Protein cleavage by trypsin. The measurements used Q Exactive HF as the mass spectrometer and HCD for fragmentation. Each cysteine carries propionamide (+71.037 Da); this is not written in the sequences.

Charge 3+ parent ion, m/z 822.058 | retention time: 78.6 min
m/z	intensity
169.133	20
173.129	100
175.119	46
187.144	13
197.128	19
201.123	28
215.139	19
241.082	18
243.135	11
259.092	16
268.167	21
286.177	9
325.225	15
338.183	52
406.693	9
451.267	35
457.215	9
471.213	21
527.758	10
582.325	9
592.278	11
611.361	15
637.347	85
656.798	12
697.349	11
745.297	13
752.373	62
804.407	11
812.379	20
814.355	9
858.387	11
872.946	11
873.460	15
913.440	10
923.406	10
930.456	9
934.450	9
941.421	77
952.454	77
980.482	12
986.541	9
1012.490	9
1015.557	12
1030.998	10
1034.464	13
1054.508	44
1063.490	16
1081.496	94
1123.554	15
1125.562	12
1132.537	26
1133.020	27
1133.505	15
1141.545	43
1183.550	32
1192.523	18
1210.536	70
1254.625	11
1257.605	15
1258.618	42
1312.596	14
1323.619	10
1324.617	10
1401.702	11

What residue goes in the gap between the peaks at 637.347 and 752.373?
The difference is 115.026, which corresponds to aspartate (D), residue mass 115.027.

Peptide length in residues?
21 residues.

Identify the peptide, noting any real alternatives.
#1 SIPVKGAEDDELEEEADWIYR, very high, 99%

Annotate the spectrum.
ion	m/z
y1	175.12
y2	338.18
y3	451.27
y4	637.35
y5	752.37
y7	952.45
y8	1081.50
y9	1210.54
y10	1323.62
y17++	1034.46
b2	201.12
b10	1012.49
b11	1141.55
b12	1254.63
y7-H2O	934.45
y8-H2O	1063.49
y9-H2O	1192.52
b15-H2O++	812.38
a2	173.13
int. PV-CO	169.13
int. PV	197.13
int. EL-CO	215.14
int. EE-H2O	241.08
int. EL	243.14
int. EE	259.09
int. PVK	325.23
int. PVKGAE	582.33
y10 isotope	1324.62